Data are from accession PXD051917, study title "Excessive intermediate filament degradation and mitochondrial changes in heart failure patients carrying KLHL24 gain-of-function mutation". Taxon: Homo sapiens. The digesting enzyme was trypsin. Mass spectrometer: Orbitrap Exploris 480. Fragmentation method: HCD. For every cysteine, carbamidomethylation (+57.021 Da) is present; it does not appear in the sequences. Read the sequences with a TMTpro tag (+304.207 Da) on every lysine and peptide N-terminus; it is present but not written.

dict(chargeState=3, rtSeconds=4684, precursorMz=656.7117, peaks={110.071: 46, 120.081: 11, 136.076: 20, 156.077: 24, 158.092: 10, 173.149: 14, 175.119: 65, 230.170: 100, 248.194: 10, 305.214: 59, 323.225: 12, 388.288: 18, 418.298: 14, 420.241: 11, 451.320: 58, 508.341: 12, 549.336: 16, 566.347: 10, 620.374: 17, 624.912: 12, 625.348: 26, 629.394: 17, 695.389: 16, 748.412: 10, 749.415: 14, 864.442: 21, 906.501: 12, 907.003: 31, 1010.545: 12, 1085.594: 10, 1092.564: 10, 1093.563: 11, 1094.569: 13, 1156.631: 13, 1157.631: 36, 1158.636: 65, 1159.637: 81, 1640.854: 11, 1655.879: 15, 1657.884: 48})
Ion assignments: 158.092 -> y1-NH3, 175.119 -> y1, 305.214 -> whole tag
Matches:
#1 QKEMLQAQLDR	60%
#2 none of these	40%
Observed mass: 1967.113 Da